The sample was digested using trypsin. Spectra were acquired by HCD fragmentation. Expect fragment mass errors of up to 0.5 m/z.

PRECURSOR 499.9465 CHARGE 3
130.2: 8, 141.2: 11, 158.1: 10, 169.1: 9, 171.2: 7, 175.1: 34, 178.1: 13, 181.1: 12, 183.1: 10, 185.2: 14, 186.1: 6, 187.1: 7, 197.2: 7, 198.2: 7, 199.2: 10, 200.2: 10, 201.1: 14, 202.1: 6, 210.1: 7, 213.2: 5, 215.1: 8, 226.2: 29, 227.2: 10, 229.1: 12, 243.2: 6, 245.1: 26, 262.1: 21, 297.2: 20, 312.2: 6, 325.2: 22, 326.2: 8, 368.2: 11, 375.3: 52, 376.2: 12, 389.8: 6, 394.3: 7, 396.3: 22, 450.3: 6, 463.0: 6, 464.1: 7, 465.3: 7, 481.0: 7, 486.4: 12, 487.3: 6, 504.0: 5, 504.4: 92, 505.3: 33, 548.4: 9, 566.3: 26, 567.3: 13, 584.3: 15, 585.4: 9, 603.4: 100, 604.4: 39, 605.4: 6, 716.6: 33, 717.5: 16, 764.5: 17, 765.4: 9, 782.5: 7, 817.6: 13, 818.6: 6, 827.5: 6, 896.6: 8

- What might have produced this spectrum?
  APQVSTPTLVEISR
Conf.: firm, 99%

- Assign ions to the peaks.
  603.4 y5+, 504.4 y4+, 375.3 y3+, 604.4 y5+ isotope, 175.1 y1+, 505.3 y4+ isotope, 716.6 y6+, 566.3 b6-H2O+, 396.3 b4+, 262.1 y2+, 297.2 b3+, 764.5 b8-H2O+, 717.5 y6+ isotope, 584.3 b6+, 817.6 y7+, 567.3 b6-H2O+ isotope, 486.4 y4-H2O+, 376.2 y3+ isotope, 368.2 a4+, 141.2 a2+, 158.1 y1-NH3+, 169.1 b2+, 765.4 b8-H2O+ isotope, 782.5 b8+, 818.6 y7+ isotope